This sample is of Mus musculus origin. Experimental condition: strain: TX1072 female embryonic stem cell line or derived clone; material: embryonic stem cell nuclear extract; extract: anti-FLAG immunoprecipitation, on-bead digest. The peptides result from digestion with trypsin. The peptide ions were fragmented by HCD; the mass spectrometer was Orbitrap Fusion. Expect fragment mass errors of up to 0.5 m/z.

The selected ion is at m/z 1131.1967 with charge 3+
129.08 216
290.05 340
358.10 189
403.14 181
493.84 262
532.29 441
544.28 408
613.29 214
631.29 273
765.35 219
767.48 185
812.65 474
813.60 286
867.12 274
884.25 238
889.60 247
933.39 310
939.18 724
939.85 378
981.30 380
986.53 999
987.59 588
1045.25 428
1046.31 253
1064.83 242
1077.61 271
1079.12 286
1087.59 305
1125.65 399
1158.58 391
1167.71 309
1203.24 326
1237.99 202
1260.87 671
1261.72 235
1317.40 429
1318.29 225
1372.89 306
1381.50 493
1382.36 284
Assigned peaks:
y(5)+	544.28
y(8)+ +TED	889.60
y(9)+ +P	986.53
y(9)++	493.84
y(10)+ +T	1087.59
y(11)+ +A	1158.58
y(16)++	867.12
y(18)++ +PM	981.30
y(19)++ +K	1045.25
y(21)++ +NM	1167.71
y(22)++ +A	1203.24
y(23)++ +D	1260.87
y(24)++ +L	1317.40
y(25)++ +Q	1381.50
b(3)+ +SSD	290.05
b(4)+ +L	403.14
b(5)+ +E	532.29
b(6)+ +V	631.29
b(14)++	765.35
b(6)-H2O+	613.29
y(9)+ isotope	987.59
Possible sequences: {"SSDLEVQLDANMKPMPFNSEATPTEDGAQLR": 0.99}
PTMs: none; Molecular formula: C142H227N39O53S2; Theoretical neutral mass: 3390.5708 Da; Bonds covered: 17 of 30; Source protein: FAST kinase domain-containing protein 5, mitochondrial (Fastkd5, Q7TMV3); Protein positions: 586-616; Taxon: Mus musculus; Neutral mass: 3390.568 Da; Order not fixed by the main ion series: S1-D3, N11-M12, P16-E20, T24-D26, G27-R31